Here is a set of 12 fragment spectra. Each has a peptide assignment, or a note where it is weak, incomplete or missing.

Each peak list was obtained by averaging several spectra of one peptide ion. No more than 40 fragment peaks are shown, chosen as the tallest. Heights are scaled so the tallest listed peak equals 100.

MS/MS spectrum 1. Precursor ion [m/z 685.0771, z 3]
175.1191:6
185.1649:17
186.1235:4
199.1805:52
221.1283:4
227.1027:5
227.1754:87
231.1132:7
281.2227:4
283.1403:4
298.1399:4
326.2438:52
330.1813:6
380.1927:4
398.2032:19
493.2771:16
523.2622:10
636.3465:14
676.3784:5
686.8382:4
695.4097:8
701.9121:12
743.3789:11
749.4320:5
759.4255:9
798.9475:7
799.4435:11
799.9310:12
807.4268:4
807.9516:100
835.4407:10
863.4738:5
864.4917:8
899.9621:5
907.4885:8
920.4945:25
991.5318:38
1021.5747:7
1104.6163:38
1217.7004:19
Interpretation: IIVIPN(+0.98)GKIIAGNIINFSR (prob. 99%)
Calculated mass: 2052.2095 Da; Cleavages seen: 14 of 18; Organism: Escherichia coli
Annotated peaks:
m/z 175.12: y1
m/z 186.12: GK internal
m/z 199.18: a2
m/z 227.18: b2
m/z 326.24: b3
m/z 398.20: PN(+0.98)GK internal
m/z 523.26: y4
m/z 636.35: y5
m/z 701.91: y13^2
m/z 749.43: y6
m/z 759.43: y14^2
m/z 798.95: y15-H2O^2
m/z 799.44: y15-NH3^2
m/z 807.95: y15^2
m/z 863.47: y7
m/z 864.49: y16^2
m/z 920.49: y8
m/z 991.53: y9
m/z 1104.62: y10
m/z 1217.70: y11

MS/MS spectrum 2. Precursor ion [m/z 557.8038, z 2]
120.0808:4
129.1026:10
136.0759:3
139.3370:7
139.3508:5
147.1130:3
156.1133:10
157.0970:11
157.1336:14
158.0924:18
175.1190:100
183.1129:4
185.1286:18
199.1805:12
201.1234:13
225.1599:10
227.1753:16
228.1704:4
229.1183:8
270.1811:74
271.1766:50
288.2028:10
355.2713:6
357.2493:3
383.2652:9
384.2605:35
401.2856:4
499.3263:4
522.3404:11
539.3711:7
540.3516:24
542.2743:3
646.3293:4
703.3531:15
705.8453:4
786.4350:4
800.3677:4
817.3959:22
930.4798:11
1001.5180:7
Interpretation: IALNGSPTWR (prob. 99%)
Calculated mass: 1113.5931 Da; Cleavages seen: 6 of 9; Organism: Escherichia coli
Annotated peaks:
m/z 157.13: a2
m/z 158.09: y1-NH3
m/z 175.12: y1
m/z 185.13: b2
m/z 542.27: y4-NH3
m/z 646.33: y5
m/z 703.35: y6
m/z 800.37: y7-NH3
m/z 817.40: y7
m/z 930.48: y8
m/z 1001.52: y9

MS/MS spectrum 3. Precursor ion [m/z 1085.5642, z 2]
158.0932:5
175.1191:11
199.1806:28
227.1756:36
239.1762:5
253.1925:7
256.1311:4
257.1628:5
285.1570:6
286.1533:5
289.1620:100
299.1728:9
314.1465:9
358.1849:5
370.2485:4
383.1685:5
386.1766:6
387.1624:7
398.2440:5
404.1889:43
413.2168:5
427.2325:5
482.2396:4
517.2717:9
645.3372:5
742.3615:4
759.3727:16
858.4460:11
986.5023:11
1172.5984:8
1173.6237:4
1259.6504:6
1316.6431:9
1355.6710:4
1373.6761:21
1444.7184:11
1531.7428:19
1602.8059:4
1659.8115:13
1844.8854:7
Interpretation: ILVGGAGASAGGSSVQVNQLN(+0.98)GGR (prob. 99%)
Calculated mass: 2169.1138 Da; Cleavages seen: 18 of 23; Organism: Escherichia coli
Annotated peaks:
m/z 158.09: y1-NH3
m/z 175.12: y1
m/z 199.18: a2
m/z 227.18: b2
m/z 285.16: VGGA internal
m/z 289.16: y3
m/z 386.18: y4-H2O
m/z 387.16: y4-NH3
m/z 404.19: y4
m/z 517.27: y5
m/z 645.34: y6
m/z 742.36: y7-NH3
m/z 759.37: y7
m/z 858.45: y8
m/z 986.50: y9
m/z 1172.60: y11
m/z 1259.65: y12
m/z 1316.64: y13
m/z 1355.67: y14-H2O
m/z 1373.68: y14
m/z 1444.72: y15
m/z 1531.74: y16
m/z 1602.81: y17
m/z 1659.81: y18
m/z 1844.89: y21

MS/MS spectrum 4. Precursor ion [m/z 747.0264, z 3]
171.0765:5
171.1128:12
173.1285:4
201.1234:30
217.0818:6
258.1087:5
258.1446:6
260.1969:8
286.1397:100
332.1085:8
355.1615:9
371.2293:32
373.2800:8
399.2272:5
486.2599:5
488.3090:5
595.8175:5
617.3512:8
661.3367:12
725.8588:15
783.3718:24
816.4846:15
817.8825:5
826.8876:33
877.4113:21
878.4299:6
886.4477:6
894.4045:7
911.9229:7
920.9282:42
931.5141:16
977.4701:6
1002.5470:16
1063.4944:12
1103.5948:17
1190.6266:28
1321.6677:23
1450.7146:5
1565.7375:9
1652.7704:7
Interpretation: IGDISTSN(+0.98)EMSTADAKEDLIK (prob. 99%)
Calculated mass: 2238.0573 Da; Cleavages seen: 18 of 20; Organism: Escherichia coli
Annotated peaks:
m/z 171.11: b2
m/z 173.13: IS-CO internal
m/z 201.12: IS internal
m/z 258.11: ADA internal
m/z 258.14: a3
m/z 260.20: y2
m/z 286.14: b3
m/z 332.11: SN(+0.98)E internal
m/z 371.23: a4
m/z 373.28: y3
m/z 399.23: b4
m/z 486.26: b5
m/z 488.31: y4
m/z 595.82: y11^2
m/z 617.35: y5
m/z 661.34: y12^2
m/z 725.86: y13^2
m/z 783.37: y14^2
m/z 816.48: y7
m/z 817.88: y15-H2O^2
m/z 826.89: y15^2
m/z 877.41: y16^2
m/z 911.92: y17-H2O^2
m/z 920.93: y17^2
m/z 931.51: y8
m/z 977.47: y18^2
m/z 1002.55: y9
m/z 1063.49: y20^2
m/z 1103.59: y10
m/z 1190.63: y11
m/z 1321.67: y12
m/z 1450.71: y13
m/z 1565.74: y14
m/z 1652.77: y15

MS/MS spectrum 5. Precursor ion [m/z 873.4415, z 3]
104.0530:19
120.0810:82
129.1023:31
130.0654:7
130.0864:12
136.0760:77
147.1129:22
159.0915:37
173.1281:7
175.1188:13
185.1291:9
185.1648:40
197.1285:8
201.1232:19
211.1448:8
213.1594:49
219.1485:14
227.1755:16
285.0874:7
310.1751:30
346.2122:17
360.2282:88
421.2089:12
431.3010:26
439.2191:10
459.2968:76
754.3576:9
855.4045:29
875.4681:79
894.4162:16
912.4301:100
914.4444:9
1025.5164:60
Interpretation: IVFVIPWM(+15.99)DEFSIIGTTDVEYK (prob. 90%)
Calculated mass: 2617.3026 Da; Cleavages seen: 10 of 21; Organism: Escherichia coli
Annotated peaks:
m/z 104.05: imm(M)
m/z 120.08: imm(F)
m/z 129.10: y1-H2O
m/z 130.09: y1-NH3
m/z 136.08: imm(Y)
m/z 147.11: y1
m/z 159.09: imm(W)
m/z 173.13: SI-CO internal
m/z 185.16: a2
m/z 201.12: SI internal
m/z 211.14: IP internal
m/z 213.16: b2
m/z 227.18: II internal
m/z 310.18: y2
m/z 346.21: VFV internal
m/z 360.23: b3
m/z 421.21: y3-H2O
m/z 431.30: a4
m/z 439.22: y3
m/z 459.30: b4
m/z 754.36: y6
m/z 855.40: y7
m/z 894.42: y8-H2O
m/z 912.43: y8
m/z 1025.52: y9

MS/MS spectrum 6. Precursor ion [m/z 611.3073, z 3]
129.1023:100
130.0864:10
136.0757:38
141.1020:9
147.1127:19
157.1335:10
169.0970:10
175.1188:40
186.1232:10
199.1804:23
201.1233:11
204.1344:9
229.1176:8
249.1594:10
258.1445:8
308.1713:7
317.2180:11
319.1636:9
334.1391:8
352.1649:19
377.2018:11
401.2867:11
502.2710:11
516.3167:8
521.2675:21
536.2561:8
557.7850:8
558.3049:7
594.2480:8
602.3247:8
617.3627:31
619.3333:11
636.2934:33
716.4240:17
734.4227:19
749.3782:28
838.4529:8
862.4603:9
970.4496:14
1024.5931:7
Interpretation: IKN(+0.98)GEYTYIIN(+0.98)TTSGR (prob. 90%)
Calculated mass: 1830.9000 Da; Cleavages seen: 5 of 15; Organism: Escherichia coli
Annotated peaks:
m/z 136.08: imm(Y)
m/z 175.12: y1
m/z 521.27: y5
m/z 636.29: y6
m/z 749.38: y7
m/z 862.46: y8
m/z 970.45: b8

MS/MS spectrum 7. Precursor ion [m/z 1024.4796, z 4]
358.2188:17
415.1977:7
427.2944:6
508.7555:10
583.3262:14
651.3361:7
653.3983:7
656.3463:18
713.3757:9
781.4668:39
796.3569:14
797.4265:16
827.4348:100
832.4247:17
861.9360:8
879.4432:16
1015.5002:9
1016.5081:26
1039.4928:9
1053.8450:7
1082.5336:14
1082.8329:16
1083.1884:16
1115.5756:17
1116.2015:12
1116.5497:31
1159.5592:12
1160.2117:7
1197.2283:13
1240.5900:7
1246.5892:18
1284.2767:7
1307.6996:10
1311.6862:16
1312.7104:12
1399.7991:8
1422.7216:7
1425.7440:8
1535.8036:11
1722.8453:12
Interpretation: IMLFN(+0.98)ETSDDFEFNADRYLFAENPVVHLDTATSGSK (prob. 50%) or IMLFNETSDDFEFN(+0.98)ADRYLFAENPVVHLDTATSGSK (prob. 35%)
Organism: Escherichia coli
Annotated peaks (first sequence):
m/z 358.22: b3
m/z 508.76: y10^2
m/z 651.34: y7
m/z 656.35: y13^2
m/z 713.38: y14^2
m/z 879.44: y9
m/z 1016.51: y10
m/z 1082.53: y29^3
m/z 1115.58: y11
m/z 1116.20: y30^3
m/z 1116.55: y30^3 isotope
m/z 1246.59: y33^3
m/z 1284.28: y34^3
m/z 1311.69: y13
m/z 1312.71: y13 isotope
m/z 1425.74: y14
m/z 1722.85: b29^2

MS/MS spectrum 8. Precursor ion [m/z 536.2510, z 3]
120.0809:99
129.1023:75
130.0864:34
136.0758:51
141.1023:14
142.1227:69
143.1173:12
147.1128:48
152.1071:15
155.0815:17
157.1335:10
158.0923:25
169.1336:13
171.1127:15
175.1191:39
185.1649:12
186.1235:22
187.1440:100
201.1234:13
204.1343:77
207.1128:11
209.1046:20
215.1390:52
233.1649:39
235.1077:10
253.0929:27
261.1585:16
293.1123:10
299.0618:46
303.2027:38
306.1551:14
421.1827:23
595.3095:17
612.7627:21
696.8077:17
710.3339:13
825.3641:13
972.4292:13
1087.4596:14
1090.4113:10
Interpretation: ITPAHDFN(+0.98)DYEVGK (prob. 99%)
Calculated mass: 1605.7311 Da; Cleavages seen: 10 of 13; Organism: Escherichia coli
Annotated peaks:
m/z 120.08: imm(F)
m/z 129.10: y1-H2O
m/z 130.09: y1-NH3
m/z 136.08: imm(Y)
m/z 147.11: y1
m/z 152.11: y3^2
m/z 186.12: y2-H2O
m/z 187.14: a2
m/z 204.13: y2
m/z 209.10: AH internal
m/z 215.14: b2
m/z 253.09: HD internal
m/z 293.11: YE internal
m/z 303.20: y3
m/z 306.16: PAH internal
m/z 421.18: PAHD internal
m/z 595.31: y5
m/z 612.76: y10^2
m/z 696.81: y12^2
m/z 710.33: y6
m/z 825.36: y7
m/z 972.43: y8
m/z 1087.46: y9

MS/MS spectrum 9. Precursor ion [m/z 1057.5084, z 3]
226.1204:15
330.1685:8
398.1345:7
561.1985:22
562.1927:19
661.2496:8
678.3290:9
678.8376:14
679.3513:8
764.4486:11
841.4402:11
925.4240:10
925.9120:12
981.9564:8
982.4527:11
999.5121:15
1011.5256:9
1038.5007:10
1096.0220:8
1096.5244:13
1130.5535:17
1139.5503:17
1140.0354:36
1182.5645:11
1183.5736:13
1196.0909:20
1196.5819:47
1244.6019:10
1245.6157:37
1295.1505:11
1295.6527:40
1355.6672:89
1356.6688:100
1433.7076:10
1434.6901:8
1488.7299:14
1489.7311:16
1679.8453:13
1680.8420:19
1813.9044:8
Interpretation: IAATM(+15.99)DN(+0.98)AQKGEIMPNIPQMSAFWYAVR (prob. 40%) or IAATMDN(+0.98)AQKGEIM(+15.99)PNIPQMSAFWYAVR (prob. 10%) or IAATMDNAQKGEIM(+15.99)PN(+0.98)IPQMSAFWYAVR (prob. 10%)
Annotated peaks (first sequence):
m/z 678.33: y11^2
m/z 678.84: y11^2 isotope
m/z 841.44: y6
m/z 999.51: y8
m/z 1130.55: y9
m/z 1183.57: b12-CH4SO
m/z 1355.67: y11
m/z 1356.67: y11 isotope
m/z 1679.85: y14
m/z 1680.84: y14 isotope

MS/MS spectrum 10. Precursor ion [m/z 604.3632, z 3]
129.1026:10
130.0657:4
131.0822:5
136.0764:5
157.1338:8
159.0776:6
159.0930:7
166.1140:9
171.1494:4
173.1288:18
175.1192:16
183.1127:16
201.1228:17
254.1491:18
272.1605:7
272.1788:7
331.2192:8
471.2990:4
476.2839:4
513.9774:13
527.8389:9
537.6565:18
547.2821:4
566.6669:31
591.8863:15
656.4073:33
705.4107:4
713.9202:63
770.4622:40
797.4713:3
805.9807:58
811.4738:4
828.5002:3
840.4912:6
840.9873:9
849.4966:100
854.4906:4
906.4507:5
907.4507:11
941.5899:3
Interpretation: ISALDEKLLALLAERR (prob. 99%)
Calculated mass: 1810.0676 Da; Cleavages seen: 11 of 15; Organism: Escherichia coli
Annotated peaks:
m/z 131.08: SA-CO internal
m/z 159.08: SA internal
m/z 166.11: y2^2
m/z 173.13: a2
m/z 175.12: y1
m/z 183.11: b2-H2O
m/z 201.12: b2
m/z 254.15: b3-H2O
m/z 272.16: b3
m/z 331.22: y2
m/z 471.30: y8^2
m/z 513.98: y13^3
m/z 527.84: y9^2
m/z 537.66: y14^3
m/z 566.67: y15^3
m/z 591.89: y10^2
m/z 656.41: y11^2
m/z 705.41: y12-NH3^2
m/z 713.92: y12^2
m/z 770.46: y13^2
m/z 797.47: y14-NH3^2
m/z 805.98: y14^2
m/z 811.47: y7-NH3
m/z 828.50: y7
m/z 840.49: y15-H2O^2
m/z 840.99: y15-NH3^2
m/z 849.50: y15^2
m/z 941.59: y8

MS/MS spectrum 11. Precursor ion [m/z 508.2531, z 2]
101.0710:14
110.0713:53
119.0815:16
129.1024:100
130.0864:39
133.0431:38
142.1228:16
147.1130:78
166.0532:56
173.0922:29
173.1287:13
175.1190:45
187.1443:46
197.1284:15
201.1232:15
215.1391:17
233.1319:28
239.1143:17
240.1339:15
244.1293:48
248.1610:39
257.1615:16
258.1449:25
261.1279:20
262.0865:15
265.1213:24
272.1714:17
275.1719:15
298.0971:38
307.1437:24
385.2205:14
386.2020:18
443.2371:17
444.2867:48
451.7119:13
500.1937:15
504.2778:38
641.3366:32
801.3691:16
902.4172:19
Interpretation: ITC(+57.02)HTQQK (prob. 99%)
Calculated mass: 1014.4917 Da; Cleavages seen: 7 of 7; Organism: Escherichia coli
Annotated peaks:
m/z 101.07: imm(Q)
m/z 110.07: imm(H)
m/z 129.10: y1-H2O
m/z 130.09: y1-NH3
m/z 133.04: imm(C(cam))
m/z 147.11: y1
m/z 187.14: a2
m/z 197.13: b2-H2O
m/z 215.14: b2
m/z 239.11: HT internal
m/z 244.13: y4-NH3^2
m/z 257.16: y2-H2O
m/z 258.14: y2-NH3
m/z 262.09: TC(+57.02) internal
m/z 275.17: y2
m/z 298.10: C(+57.02)H internal
m/z 307.14: b5^2
m/z 385.22: y3-H2O
m/z 386.20: y3-NH3
m/z 451.71: y7^2
m/z 500.19: TC(+57.02)HT internal
m/z 504.28: y4
m/z 641.34: y5
m/z 801.37: y6
m/z 902.42: y7

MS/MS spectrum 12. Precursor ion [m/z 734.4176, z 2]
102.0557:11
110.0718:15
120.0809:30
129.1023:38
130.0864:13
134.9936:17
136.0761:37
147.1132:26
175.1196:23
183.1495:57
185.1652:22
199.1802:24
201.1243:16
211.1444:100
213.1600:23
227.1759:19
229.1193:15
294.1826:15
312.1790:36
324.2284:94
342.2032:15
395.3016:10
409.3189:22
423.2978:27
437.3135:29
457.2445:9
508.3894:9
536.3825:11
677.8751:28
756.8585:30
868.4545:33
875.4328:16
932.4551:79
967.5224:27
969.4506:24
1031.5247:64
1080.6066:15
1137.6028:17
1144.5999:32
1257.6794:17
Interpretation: IPLLVGGTM(+15.99)LYFK (prob. 99%)
Calculated mass: 1466.8207 Da; Cleavages seen: 9 of 12; Organism: Escherichia coli
Annotated peaks:
m/z 120.08: imm(F)
m/z 129.10: y1-H2O
m/z 130.09: y1-NH3
m/z 136.08: imm(Y)
m/z 147.11: y1
m/z 183.15: a2
m/z 185.17: LV-CO internal
m/z 199.18: LL-CO internal
m/z 211.14: b2
m/z 213.16: LV internal
m/z 227.18: LL internal
m/z 294.18: y2
m/z 324.23: b3
m/z 409.32: a4
m/z 423.30: PLLV internal
m/z 437.31: b4
m/z 457.24: y3
m/z 508.39: a5
m/z 536.38: b5
m/z 677.88: y12^2
m/z 868.45: y8-CH4SO
m/z 875.43: y7
m/z 932.46: y8
m/z 967.52: y9-CH4SO
m/z 1031.52: y9
m/z 1080.61: y10-CH4SO
m/z 1144.60: y10

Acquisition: This one is from Escherichia coli. The data were collected using HCD fragmentation.